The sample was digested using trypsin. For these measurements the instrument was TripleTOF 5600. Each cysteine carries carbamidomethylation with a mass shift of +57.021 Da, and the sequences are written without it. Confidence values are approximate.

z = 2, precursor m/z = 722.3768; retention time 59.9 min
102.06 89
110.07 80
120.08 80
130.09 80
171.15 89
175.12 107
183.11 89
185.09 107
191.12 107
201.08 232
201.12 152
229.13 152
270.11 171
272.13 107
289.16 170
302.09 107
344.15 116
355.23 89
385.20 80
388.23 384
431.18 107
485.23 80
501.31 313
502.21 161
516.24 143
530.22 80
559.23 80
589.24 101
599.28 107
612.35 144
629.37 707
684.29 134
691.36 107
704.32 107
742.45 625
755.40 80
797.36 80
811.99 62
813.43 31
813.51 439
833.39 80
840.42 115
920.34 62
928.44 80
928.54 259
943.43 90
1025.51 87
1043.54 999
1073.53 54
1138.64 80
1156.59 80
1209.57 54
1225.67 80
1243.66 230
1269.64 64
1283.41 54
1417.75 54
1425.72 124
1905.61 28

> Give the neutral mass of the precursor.
The neutral mass is 1442.739 Da, from (m/z − 1.00728) × 2.

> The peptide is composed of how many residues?
Residue count: 13.

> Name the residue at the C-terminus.
Arginine (R)

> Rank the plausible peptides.
- AESLDDAIQIVNR - very high

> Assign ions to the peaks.
102.06 → imm. E
175.12 → y1
201.08 → b2
270.11 → b3-H2O
289.16 → y2
388.23 → y3
431.18 → int. SLDD
501.31 → y4
516.24 → b5
612.35 → y5-NH3
629.37 → y5
684.29 → b7-H2O
742.45 → y6
797.36 → b8-H2O
813.51 → y7
928.54 → y8
943.43 → b9
1043.54 → y9
1138.64 → y10-H2O
1225.67 → y11-H2O
1243.66 → y11
1269.64 → b12

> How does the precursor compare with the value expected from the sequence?
+1.7 ppm, based on a calculated m/z of 722.3755.